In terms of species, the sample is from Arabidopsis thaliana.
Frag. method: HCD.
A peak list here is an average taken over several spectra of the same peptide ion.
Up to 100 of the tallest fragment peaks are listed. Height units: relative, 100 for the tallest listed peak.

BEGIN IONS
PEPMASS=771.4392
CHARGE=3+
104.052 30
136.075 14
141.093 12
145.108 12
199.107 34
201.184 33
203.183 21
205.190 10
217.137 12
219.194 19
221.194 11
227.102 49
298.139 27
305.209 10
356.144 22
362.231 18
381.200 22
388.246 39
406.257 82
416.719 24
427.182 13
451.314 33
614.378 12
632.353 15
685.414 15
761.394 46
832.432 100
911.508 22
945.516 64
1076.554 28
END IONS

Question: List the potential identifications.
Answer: (itraq8)-TPEEALMILVPEAYK(itraq8), probability 99%

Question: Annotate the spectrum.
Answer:
  451.31 y1+
  614.38 y2+
  685.41 y3+
  911.51 y5+
  406.26 b1+
  632.35 b3+
  761.39 b4+
  832.43 b5+
  945.52 b6+
  1076.55 b7+
  199.11 internal PE-CO
  227.10 internal PE
  298.14 internal PEA
  356.14 internal PEE
  427.18 internal PEEA
  104.05 M immonium
  136.08 Y immonium
  305.21 whole tag

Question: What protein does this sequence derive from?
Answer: Ferredoxin-dependent glutamate synthase 1, chloroplastic/mitochondrial (GLU1, Q9ZNZ7), residues 396 to 410.

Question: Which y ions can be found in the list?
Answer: y1, y2, y3 and y5.